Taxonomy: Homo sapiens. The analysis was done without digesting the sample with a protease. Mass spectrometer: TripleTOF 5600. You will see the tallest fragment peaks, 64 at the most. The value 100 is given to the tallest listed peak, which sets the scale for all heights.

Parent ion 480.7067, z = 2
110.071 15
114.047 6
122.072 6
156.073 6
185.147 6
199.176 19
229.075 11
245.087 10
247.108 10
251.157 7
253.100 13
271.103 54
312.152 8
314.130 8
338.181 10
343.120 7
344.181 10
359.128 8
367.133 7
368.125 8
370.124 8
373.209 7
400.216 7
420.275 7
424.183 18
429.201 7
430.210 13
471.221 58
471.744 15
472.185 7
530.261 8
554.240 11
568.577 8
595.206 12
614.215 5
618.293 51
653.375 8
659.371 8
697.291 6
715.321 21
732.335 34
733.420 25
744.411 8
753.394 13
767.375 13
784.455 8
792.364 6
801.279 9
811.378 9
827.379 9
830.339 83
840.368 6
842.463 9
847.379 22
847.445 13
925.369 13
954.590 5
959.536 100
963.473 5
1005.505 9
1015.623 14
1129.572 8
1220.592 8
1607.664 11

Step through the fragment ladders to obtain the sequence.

Charge 2+ and m/z 480.7067 put the neutral mass of the precursor at 959.399 Da.

y series, C-terminal residue first, counted from water plus a proton (19.018):
y2 271.103: +252.085 = a gap consistent with D + H
y4 471.221: +200.118 = a gap consistent with L/I + S, or T + V
y5 618.293: +147.072 = F
y6 732.335: +114.042 = N
y7 847.379: +115.044 = D
Gap from the last y ion to MH+: 113.03 = A with the terminal +42.01

With a proton (1.007) as the starting point, the b ladder from the N-terminus reads:
b2 229.075: +228.068 = a mass that would fit N + N
b3 343.120: +114.045 = N
b? 827.379: +484.259 = a gap that this step does not resolve
Mass difference, last b ion to MH+ minus H2O: 115.02 = D

From b 827.379, y 271.103 and the neutral mass: 137.07 = H

The steps fix (+42.01)-ADNF{200.118}HD, where a mass stands for residues that they leave open.

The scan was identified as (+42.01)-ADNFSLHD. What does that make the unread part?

200.118 = SL (calculated 200.116)
Calculated mass 959.398 Da; observed 959.399 Da.

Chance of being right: 99%
Interpreted peaks:
ion	m/z
H immonium	110.07
b(2)	229.08
y(2)-H2O	253.10
y(2)	271.10
SLH internal	338.18
b(3)	343.12
y(7)^2	424.18
y(4)	471.22
prec-NH3^2	472.19
y(5)	618.29
y(6)-NH3	715.32
y(6)	732.34
b(7)	827.38
y(7)-NH3	830.34
y(7)	847.38